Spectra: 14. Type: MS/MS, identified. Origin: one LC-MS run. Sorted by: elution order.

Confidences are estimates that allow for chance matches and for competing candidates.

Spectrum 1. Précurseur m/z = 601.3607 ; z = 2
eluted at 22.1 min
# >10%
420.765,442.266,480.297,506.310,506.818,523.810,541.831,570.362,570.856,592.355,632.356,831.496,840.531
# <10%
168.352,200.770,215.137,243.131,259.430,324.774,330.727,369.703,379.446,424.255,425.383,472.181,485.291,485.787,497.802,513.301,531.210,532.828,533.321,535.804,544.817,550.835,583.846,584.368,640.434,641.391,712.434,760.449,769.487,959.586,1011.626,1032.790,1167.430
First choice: LEKAKAKELAT
Certainty: almost certain, 99%
Modifications: none
Monoisotopic mass: 1200.7078 Da
Bond coverage: 9 of 10
From protein: Large ribosomal subunit protein eL8 (RPL7A, P62424)
Species: Homo sapiens
Observed mass: 1200.707 Da
Assignments:
215.137: a2
243.131: b2
424.255: b4-H2O
442.266: b4
480.297: y9 2+
497.802: b9-NH3 2+
506.310: b9 2+
532.828: b10-H2O 2+
533.321: b10-NH3 2+
535.804: y10-H2O 2+
541.831: b10 2+
544.817: y10 2+
570.362: b5
592.355: precursor-H2O 2+
632.356: y6
641.391: b6
760.449: y7
769.487: b7
831.496: y8
959.586: y9
1011.626: b9

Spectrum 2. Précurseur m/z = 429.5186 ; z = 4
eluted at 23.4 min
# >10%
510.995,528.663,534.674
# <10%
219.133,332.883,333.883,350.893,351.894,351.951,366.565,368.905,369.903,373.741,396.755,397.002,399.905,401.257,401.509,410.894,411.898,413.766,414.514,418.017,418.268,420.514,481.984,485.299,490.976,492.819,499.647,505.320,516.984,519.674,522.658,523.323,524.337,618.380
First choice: (+42.01)-AASAKKKNKKGKTISL
Certainty: highly likely, 90%
Modifications: acetylation on the N-terminus
Monoisotopic mass: 1714.0465 Da
Bond coverage: 7 of 15
From protein: Eukaryotic translation initiation factor 4B (EIF4B, P23588)
Species: Homo sapiens
Observed mass: 1714.045 Da
Assignments:
219.133: y2
366.565: b10 3+
373.741: y7 2+
401.257: y15 4+
401.509: y15 4+ isotope
481.984: y13 3+
485.299: b9 2+
499.647: b14 3+
510.995: y14 3+
528.663: b15 3+
534.674: y15 3+
618.380: y6

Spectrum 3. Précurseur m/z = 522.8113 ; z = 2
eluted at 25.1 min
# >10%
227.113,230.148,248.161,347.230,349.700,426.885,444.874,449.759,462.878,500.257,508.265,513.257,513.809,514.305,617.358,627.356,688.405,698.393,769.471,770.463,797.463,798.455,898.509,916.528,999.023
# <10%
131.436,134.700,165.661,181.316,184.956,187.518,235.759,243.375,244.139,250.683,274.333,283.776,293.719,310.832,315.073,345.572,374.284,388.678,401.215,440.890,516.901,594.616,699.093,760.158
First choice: SRIAAQAVTK
Certainty: almost certain, 99%
Modifications: none
Monoisotopic mass: 1043.6087 Da
Bond coverage: 7 of 9
From protein: GTPase IMAP family member 7 (GIMAP7, Q8NHV1)
Species: Homo sapiens
Observed mass: 1043.608 Da
Assignments:
227.113: b2-NH3
230.148: y2-H2O
244.139: b2
248.161: y2
347.230: y3
349.700: b7 2+
449.759: b9 2+
513.809: precursor-H2O 2+
514.305: precursor-NH3 2+
617.358: y6
627.356: b6
688.405: y7
698.393: b7
769.471: a8
797.463: b8
898.509: b9

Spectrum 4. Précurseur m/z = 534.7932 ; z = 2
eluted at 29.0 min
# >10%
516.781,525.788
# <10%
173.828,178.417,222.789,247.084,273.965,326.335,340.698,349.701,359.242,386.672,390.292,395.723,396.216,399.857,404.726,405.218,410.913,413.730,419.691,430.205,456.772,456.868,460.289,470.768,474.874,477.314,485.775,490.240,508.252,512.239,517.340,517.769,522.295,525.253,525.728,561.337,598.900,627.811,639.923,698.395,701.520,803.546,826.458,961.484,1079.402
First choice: EIQHTTALR
Certainty: almost certain, 99%
Modifications: none
Monoisotopic mass: 1067.5724 Da
Bond coverage: 5 of 8
From protein: E3 ubiquitin-protein ligase TRIM65 (TRIM65, Q6PJ69)
Species: Homo sapiens
Observed mass: 1067.572 Da
Assignments:
340.698: y6-H2O 2+
349.701: y6 2+
359.242: y3
404.726: y7-H2O 2+
405.218: y7-NH3 2+
413.730: y7 2+
460.289: y4
490.240: b4-H2O
508.252: b4
525.788: precursor-H2O 2+
561.337: y5
698.395: y6
826.458: y7

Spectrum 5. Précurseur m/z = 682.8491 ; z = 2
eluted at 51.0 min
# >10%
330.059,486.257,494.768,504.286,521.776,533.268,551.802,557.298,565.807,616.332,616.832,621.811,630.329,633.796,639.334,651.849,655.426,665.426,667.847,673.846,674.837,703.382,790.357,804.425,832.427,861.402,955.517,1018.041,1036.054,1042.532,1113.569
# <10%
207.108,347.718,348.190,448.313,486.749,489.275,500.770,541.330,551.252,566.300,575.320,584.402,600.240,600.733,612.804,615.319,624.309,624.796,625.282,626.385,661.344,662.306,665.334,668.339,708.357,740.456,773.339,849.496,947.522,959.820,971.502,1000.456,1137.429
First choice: SFLRAQERAAES
Certainty: almost certain, 99%
Modifications: none
Monoisotopic mass: 1363.6844 Da
Bond coverage: 9 of 11
From protein: Large ribosomal subunit protein uL18 (RPL5, P46777)
Species: Homo sapiens
Observed mass: 1363.684 Da
Assignments:
207.108: a2
348.190: b3
486.257: b8-NH3 2+
494.768: b8 2+
504.286: b4
521.776: b9-NH3 2+
533.268: y5
557.298: b10-NH3 2+
565.807: b10 2+
575.320: b5
621.811: b11-NH3 2+
630.329: b11 2+
639.334: y11 2+
662.306: y6
673.846: precursor-H2O 2+
703.382: b6
773.339: y7-NH3
790.357: y7
832.427: b7
861.402: y8
971.502: b8-NH3
1000.456: y9-NH3
1042.532: b9-NH3
1113.569: b10-NH3

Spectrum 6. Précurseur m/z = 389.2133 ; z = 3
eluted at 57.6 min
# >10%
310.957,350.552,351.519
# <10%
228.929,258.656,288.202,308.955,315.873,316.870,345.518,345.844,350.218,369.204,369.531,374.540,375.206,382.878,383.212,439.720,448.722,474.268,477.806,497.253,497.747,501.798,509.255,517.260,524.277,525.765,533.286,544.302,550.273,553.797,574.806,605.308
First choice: RRFTMGERI
Certainty: highly likely, 90%
Modifications: none
Monoisotopic mass: 1164.6186 Da
Bond coverage: 3 of 8
From protein: Class E basic helix-loop-helix protein 40 (BHLHE40, O14503)
Species: Homo sapiens
Observed mass: 1164.618 Da
Assignments:
288.202: y2
383.212: precursor-H2O 3+
439.720: b7 2+
474.268: y4
509.255: b8-NH3 2+
544.302: b4-NH3
605.308: y5

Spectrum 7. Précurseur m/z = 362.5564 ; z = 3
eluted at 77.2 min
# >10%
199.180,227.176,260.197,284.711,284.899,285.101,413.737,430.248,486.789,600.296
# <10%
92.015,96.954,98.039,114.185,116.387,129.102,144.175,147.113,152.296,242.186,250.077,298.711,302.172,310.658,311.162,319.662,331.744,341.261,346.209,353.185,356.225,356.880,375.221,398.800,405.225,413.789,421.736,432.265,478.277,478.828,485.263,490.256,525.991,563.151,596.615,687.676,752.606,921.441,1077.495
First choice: LLKQLDDLK
Certainty: almost certain, 99%
Modifications: none
Monoisotopic mass: 1084.6492 Da
Bond coverage: 7 of 8
From protein: Large ribosomal subunit protein uL29 (RPL35, P42766)
Species: Homo sapiens
Observed mass: 1084.647 Da
Assignments:
129.102: y1-H2O
147.113: y1
199.180: a2
227.176: b2
242.186: y2-H2O
260.197: y2
298.711: b5 2+
302.172: y5 2+
356.225: b6 2+
356.880: precursor-NH3 3+
375.221: y3
405.225: b7-NH3 2+
413.737: b7 2+
421.736: y7-NH3 2+
430.248: y7 2+
478.277: y8-NH3 2+
486.789: y8 2+
490.256: y4

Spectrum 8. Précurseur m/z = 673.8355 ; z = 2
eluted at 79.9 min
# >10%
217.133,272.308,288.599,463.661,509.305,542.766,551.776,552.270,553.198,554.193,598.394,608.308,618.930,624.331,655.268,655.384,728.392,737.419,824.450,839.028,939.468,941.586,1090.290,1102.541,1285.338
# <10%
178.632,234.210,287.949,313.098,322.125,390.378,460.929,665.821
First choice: MIYDSLDYAKK
Certainty: almost certain, 99%
Modifications: none
Monoisotopic mass: 1345.6588 Da
Bond coverage: 7 of 10
From protein: Small ribosomal subunit protein eS24 (RPS24, P62847)
Species: Homo sapiens
Observed mass: 1345.656 Da
Assignments:
217.133: a2
509.305: y4
542.766: y9-H2O 2+
551.776: y9 2+
608.308: y10 2+
624.331: y5
737.419: y6
824.450: y7
939.468: y8
1102.541: y9

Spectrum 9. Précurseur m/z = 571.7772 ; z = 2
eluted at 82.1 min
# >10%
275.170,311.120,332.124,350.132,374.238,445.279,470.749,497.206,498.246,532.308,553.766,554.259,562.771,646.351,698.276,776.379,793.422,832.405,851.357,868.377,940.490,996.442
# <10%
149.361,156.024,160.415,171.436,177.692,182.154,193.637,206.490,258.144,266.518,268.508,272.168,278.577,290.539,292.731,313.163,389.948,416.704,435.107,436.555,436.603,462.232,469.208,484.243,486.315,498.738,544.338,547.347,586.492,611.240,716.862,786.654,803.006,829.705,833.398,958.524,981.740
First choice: DSFFNSAVQK
Certainty: almost certain, 99%
Modifications: none
Monoisotopic mass: 1141.5404 Da
Bond coverage: 8 of 9
From protein: Dolichyl-diphosphooligosaccharide--protein glycosyltransferase 48 kDa subunit (DDOST, P39656)
Species: Homo sapiens
Observed mass: 1141.540 Da
Assignments:
258.144: y2-NH3
275.170: y2
332.124: b3-H2O
350.132: b3
374.238: y3
445.279: y4
462.232: y8-NH3 2+
469.208: a4
470.749: y8 2+
497.206: b4
532.308: y5
562.771: precursor-H2O 2+
611.240: b5
646.351: y6
698.276: b6
776.379: y7-NH3
793.422: y7
851.357: b8-NH3
868.377: b8
940.490: y8
996.442: b9

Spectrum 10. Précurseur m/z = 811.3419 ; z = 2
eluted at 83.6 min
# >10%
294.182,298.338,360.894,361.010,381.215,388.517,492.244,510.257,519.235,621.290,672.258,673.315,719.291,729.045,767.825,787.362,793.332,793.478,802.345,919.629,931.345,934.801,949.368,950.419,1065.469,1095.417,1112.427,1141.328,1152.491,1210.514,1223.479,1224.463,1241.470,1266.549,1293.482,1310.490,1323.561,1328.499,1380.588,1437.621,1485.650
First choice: SPGGGGGSDYNYESKF
Certainty: almost certain, 99%
Modifications: none
Monoisotopic mass: 1620.6692 Da
Bond coverage: 13 of 15
From protein: Interleukin enhancer-binding factor 3 (ILF3, Q12906)
Species: Homo sapiens
Observed mass: 1620.669 Da
Assignments:
294.182: y2
381.215: y3
492.244: y4-H2O
510.257: y4
672.258: b9
673.315: y5
719.291: y14 2+
767.825: y15 2+
787.362: y6
802.345: precursor-H2O 2+
931.345: b11-H2O
949.368: b11
950.419: y7
1065.469: y8
1095.417: b12-NH3
1112.427: b12
1152.491: y9
1223.479: b13-H2O
1224.463: b13-NH3
1241.470: b13
1266.549: y11
1310.490: b14-H2O
1323.561: y12
1328.499: b14
1380.588: y13

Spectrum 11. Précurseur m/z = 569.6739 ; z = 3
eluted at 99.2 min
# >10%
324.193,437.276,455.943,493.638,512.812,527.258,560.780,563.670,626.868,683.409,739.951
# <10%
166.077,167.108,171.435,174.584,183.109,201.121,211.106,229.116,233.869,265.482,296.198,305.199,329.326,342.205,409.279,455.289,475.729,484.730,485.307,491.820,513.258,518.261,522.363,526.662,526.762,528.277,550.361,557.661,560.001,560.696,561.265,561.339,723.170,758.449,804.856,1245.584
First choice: EVILIDPFHKAIRR
Certainty: highly likely, 90%
Modifications: none
Monoisotopic mass: 1705.9992 Da
Bond coverage: 5 of 13
From protein: Large ribosomal subunit protein eL15 (RPL15, P61313)
Species: Homo sapiens
Observed mass: 1706.000 Da
Assignments:
201.121: a2
211.106: b2-H2O
229.116: b2
324.193: b3-H2O
342.205: b3
437.276: b4-H2O
455.289: b4
455.943: y11 3+
493.638: y12 3+
512.812: y8 2+
526.662: y13 3+
550.361: b5-H2O
563.670: precursor-H2O 3+
626.868: y10 2+
683.409: b6
739.951: y12 2+
758.449: b13-NH3 2+

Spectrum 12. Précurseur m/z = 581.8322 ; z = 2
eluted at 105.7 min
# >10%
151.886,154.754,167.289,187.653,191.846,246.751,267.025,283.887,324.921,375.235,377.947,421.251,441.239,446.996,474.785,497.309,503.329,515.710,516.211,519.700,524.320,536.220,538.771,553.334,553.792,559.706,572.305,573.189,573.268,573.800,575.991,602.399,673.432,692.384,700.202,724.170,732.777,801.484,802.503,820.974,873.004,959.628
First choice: DVFQAVKSLR
Certainty: almost certain, 99%
Modifications: none
Monoisotopic mass: 1161.6506 Da
Bond coverage: 6 of 9
From protein: Receptor-type tyrosine-protein phosphatase epsilon (PTPRE, P23469)
Species: Homo sapiens
Observed mass: 1161.650 Da
Assignments:
375.235: y3
474.785: y8 2+
503.329: y4
524.320: y9 2+
602.399: y5
673.432: y6

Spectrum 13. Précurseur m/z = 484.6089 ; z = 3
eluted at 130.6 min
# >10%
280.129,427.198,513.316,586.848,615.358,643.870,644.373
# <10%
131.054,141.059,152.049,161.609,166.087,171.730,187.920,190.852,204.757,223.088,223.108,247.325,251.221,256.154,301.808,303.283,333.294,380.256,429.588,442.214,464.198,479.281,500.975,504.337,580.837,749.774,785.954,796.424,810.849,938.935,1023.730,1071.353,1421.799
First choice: SRNLRTALIFGGF
Certainty: highly likely, 90%
Modifications: none
Monoisotopic mass: 1450.8045 Da
Bond coverage: 4 of 12
From protein: Small integral membrane protein 20 (SMIM20, Q8N5G0)
Species: Homo sapiens
Observed mass: 1450.805 Da
Assignments:
166.087: y1
223.108: y2
280.129: y3
427.198: y4
513.316: b9 2+
586.848: b10 2+
615.358: b11 2+
643.870: b12 2+
644.373: b12 2+ isotope

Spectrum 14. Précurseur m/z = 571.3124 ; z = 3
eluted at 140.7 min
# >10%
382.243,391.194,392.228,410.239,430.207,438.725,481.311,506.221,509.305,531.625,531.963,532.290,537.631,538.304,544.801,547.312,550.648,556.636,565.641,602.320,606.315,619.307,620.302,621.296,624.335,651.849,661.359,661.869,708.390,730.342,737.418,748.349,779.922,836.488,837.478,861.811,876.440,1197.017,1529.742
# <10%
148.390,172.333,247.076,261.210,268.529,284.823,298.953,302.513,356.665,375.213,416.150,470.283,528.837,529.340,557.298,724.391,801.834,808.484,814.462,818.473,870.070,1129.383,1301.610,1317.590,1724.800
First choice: (-17.03)-QGKIVDLVKELDRDT
Certainty: almost certain, 99%
Modifications: cyclisation to pyroglutamate on the N-terminus
Monoisotopic mass: 1710.9152 Da
Bond coverage: 10 of 14
From protein: Alpha-1-antitrypsin (SERPINA1, P01009)
Species: Homo sapiens
Observed mass: 1710.915 Da
Assignments:
382.243: a4
391.194: y3
392.228: b4-H2O
410.239: b4
430.207: y7-NH3 2+
438.725: y7 2+
481.311: a5
506.221: y4
509.305: b5
538.304: b10-H2O 2+
544.801: y9 2+
547.312: b10 2+
565.641: precursor-NH3 3+
602.320: y10 2+
619.307: y5
624.335: b6
651.849: y11 2+
708.390: y12 2+
730.342: y6-H2O
737.418: b7
748.349: y6
818.473: b8-H2O
836.488: b8
876.440: y7

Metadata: The sample under study is from Homo sapiens. Recorded for this sample: material: peripheral blood mononuclear cells; clinical group: acute myeloid leukemia; extract: HLA-bound peptides (immunoprecipitation). No enzymatic digestion preceded the measurement of these peptides. Ions fragmented via CID.